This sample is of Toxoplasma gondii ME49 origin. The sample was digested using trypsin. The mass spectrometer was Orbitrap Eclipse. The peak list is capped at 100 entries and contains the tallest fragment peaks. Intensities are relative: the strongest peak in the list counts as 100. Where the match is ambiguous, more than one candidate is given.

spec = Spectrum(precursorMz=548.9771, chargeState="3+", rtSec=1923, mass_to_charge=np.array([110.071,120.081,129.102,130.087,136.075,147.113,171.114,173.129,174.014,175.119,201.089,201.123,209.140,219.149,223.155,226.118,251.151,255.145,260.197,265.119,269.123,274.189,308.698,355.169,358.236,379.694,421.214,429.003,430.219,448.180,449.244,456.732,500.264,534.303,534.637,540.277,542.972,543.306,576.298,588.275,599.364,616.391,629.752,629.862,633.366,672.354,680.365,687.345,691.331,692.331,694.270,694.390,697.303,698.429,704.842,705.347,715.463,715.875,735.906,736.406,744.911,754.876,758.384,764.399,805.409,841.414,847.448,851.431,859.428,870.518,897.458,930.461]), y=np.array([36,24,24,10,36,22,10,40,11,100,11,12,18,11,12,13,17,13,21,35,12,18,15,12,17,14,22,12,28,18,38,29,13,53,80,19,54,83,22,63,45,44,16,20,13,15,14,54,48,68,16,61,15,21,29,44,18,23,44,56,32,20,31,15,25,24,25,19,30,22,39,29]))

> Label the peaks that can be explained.
y1 at 175.119, precursor-NH3 3+ at 543.306, b5 at 588.275, y13 2+ at 694.390, b14 2+ 13C at 736.406, b6 at 687.345, precursor-H2O 3+ at 542.972, y5-NH3 at 599.364, y5 at 616.391, b14 2+ at 735.906, int(VT-CO) at 173.129, b7 at 758.384, b8 at 859.428, b9 at 930.461, b9-H2O 2+ at 456.732, b8 2+ at 430.219, b8-H2O at 841.414, b8-H2O 2+ at 421.214, y8-NH3 at 870.518, y6-NH3 at 698.429, y12 2+ at 629.862, y6 at 715.463, y6 2+ at 358.236, y5 2+ at 308.698, b7 2+ at 379.694, int(VT) at 201.123, int(VA) at 171.114

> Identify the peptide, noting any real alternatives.
TRESNVATAVTALRR (almost certain, 99%)

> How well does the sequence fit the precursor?
Computed m/z 548.9762, giving +1.7 ppm error.

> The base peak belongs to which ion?
Ion: y1. m/z: 175.119. Corresponds to the last residue (R), charge 1+.

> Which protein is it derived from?
Ribosomal protein RPL10 (RPL10, A0A125YSQ4), residues 140 to 154.

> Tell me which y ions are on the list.
y1, y5, y6, y12 and y13.